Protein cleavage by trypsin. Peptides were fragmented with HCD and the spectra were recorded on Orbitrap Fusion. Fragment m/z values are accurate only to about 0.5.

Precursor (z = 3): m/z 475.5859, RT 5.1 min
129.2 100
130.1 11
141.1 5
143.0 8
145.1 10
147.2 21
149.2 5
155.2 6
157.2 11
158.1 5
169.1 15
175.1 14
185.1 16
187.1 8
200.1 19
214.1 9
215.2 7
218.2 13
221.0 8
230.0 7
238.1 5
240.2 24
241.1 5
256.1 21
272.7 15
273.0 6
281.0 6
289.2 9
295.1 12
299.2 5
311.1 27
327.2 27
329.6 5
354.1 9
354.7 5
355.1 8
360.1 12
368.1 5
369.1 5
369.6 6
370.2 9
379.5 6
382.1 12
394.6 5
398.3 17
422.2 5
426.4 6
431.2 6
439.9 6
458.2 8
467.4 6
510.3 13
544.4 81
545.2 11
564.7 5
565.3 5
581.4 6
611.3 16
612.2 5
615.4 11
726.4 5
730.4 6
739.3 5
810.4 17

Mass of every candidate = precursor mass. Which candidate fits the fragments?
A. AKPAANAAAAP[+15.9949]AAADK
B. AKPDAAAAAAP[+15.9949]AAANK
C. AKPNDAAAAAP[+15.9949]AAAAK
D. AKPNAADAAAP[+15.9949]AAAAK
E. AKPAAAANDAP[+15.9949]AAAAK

Option E, AKPAAAANDAP[+15.9949]AAAAK. The b and y ions that match come to 9 for A, 6 for B, 17 for C, 17 for D and 21 for E.

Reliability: fairly high
Peak annotations: 147.2 [y1], 218.2 [y2], 289.2 [y3], 145.1 [y3^2+], 360.1 [y4], 431.2 [y5], 544.4 [y6], 272.7 [y6^2+], 615.4 [y7], 730.4 [y8], 458.2 [y10^2+], 200.1 [b2], 149.2 [b3^2+], 185.1 [b4^2+], 510.3 [b6], 581.4 [b7], 810.4 [b9], 129.2 [y1-H2O], 422.2 [b5-NH3], 545.2 [y6 13C]